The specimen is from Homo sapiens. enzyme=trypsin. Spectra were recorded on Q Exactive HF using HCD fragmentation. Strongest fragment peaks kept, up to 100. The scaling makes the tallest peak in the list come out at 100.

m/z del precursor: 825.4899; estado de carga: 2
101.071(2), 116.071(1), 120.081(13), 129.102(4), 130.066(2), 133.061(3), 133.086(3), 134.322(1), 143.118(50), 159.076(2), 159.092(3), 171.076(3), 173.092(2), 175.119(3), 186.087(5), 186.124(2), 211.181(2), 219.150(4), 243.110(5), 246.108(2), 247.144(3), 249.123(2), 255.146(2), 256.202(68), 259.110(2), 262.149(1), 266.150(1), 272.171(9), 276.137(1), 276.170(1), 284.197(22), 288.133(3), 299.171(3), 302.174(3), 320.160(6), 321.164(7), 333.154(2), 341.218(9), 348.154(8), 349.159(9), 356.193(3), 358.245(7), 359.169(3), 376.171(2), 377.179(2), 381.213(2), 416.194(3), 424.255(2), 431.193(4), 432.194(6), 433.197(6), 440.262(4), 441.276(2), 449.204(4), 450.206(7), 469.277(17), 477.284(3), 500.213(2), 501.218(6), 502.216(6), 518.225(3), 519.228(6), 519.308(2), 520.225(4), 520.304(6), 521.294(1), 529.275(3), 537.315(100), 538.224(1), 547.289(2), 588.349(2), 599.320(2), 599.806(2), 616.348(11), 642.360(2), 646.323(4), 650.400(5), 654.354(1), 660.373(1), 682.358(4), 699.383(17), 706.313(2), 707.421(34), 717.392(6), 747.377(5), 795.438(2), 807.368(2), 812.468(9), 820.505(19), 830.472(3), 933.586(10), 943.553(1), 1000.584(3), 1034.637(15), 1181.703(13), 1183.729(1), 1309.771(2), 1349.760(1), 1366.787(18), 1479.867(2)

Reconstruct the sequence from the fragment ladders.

The precursor is at m/z 825.4899, its charge is 2+, and its neutral mass is 1648.965 Da.

In the y series, reading runs from the C-terminus and begins at water plus a proton (19.018):
y1 175.119: +156.101 = R
y2 272.171: +97.052 = P
y4 440.262: +168.091 = a gap consistent with A + P
y5 537.315: +97.053 = P
y6 650.400: +113.085 = L/I
y7 707.421: +57.021 = G
y8 820.505: +113.084 = L/I
y9 933.586: +113.081 = L/I
y10 1034.637: +101.051 = T
y11 1181.703: +147.066 = F
y12 1309.771: +128.068 = Q
y13 1366.787: +57.016 = G
y14 1479.867: +113.080 = L/I
Step from the final y ion to the whole peptide (MH+): 170.11 = L/I with the terminal +57.02

b ions: N-terminus first, starting mass one proton (1.007):
b(n) 284.197: +283.190 = an unassigned stretch
b(n) 341.218: +57.021 = G
b(n) 469.277: +128.059 = Q
b(n) 616.348: +147.071 = F
b(n) 717.392: +101.044 = T
b(n) 830.472: +113.080 = L/I
b(n) 943.553: +113.081 = L/I
b(n) 1000.584: +57.031 = G

So far the sequence reads [Carbamidomethyl]-LLGQFTLLGLP<168.091>PR, with masses in place of the unread parts. Mass does not tell L from I, so L stands for either.

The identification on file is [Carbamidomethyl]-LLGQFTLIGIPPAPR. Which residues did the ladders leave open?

168.091: PA, 168.090 by calculation
Whole peptide: calculated 1648.966 Da, measured 1648.965.

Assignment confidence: strong, 85%
Fragment assignments:
175.119	y(1)
272.171	y(2)
440.262	y(4)
537.315	y(5)
650.400	y(6)
707.421	y(7)
820.505	y(8)
933.586	y(9)
1034.637	y(10)
1181.703	y(11)
1309.771	y(12)
1366.787	y(13)
1479.867	y(14)
284.197	b(2)
341.218	b(3)
469.277	b(4)
616.348	b(5)
717.392	b(6)
830.472	b(7)
943.553	b(8)
1000.584	b(9)
255.146	y(2)-NH3
1349.760	y(13)-NH3
599.320	b(5)-NH3
699.383	b(6)-H2O
812.468	b(7)-H2O
143.118	a(1)
256.202	a(2)
588.349	a(5)
186.087	int GQ
249.123	int FT
266.150	int PPA
299.171	int LGQ
333.154	int GQF
359.169	int QFT-H2O
377.179	int QFT
101.071	immonium Q
120.081	immonium F